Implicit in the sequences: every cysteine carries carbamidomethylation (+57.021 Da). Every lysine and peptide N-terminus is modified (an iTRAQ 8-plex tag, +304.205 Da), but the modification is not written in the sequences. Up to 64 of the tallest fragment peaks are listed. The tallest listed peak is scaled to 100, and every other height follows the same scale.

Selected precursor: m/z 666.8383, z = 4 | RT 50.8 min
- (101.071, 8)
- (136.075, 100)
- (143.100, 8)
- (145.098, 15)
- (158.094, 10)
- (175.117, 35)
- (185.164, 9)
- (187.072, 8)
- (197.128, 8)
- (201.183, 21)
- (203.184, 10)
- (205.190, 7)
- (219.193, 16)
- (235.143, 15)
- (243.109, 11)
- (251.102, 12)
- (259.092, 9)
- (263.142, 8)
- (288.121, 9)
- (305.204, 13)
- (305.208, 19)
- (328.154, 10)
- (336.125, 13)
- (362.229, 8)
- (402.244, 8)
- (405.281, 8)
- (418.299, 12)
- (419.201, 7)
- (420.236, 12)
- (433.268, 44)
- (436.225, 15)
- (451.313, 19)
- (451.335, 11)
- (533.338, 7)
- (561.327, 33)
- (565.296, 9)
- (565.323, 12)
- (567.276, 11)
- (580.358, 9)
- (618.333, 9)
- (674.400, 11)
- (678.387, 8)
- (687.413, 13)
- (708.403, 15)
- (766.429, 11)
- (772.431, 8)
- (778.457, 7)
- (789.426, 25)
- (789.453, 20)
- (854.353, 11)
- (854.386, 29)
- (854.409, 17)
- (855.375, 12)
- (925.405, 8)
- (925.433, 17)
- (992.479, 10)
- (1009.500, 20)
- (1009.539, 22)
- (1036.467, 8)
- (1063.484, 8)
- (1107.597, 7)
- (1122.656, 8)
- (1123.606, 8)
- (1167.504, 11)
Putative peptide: QQLDYGIYVINQAGETMFNR
Confidence in the match: 0.99
Chemical formula: C111[13C]7H182N31[15N]O36S | Monoisotopic mass: 2663.3320 Da | Mass error: -3.0 ppm | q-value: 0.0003 | Protein: Beta-1,4-galactosyltransferase (B4GALT1, A0ABI7X9W1) | Residues the ladder does not order: L3-D4, Y5-G6, I7-I10, N11-Q12, G14-T16, F18-N19
Peak labels: y1 (175.117), y3 (436.225), y4 (567.276), y7 (854.386), y8 (925.433), y10 (1167.504), b1 (433.268), b2 (561.327), b4 (789.453), b6 (1009.539), y1-NH3 (158.094), y3-NH3 (419.201), y9-NH3 (1036.467), a1 (405.281), a2 (533.338), int(GE) (187.072), int(NQ) (243.109), int(GET) (288.121), imm. Q (101.071), imm. Y (136.075)

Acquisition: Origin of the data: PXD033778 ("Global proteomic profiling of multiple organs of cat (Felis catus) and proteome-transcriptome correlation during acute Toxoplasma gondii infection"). The specimen is from Felis catus. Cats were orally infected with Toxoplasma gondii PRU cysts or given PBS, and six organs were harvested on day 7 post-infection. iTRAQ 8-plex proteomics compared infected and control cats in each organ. Conditions of this sample: time: 7 days post-infection. Proteins were subjected to digestion with trypsin. The experiment used TripleTOF 5600 as its mass spectrometer.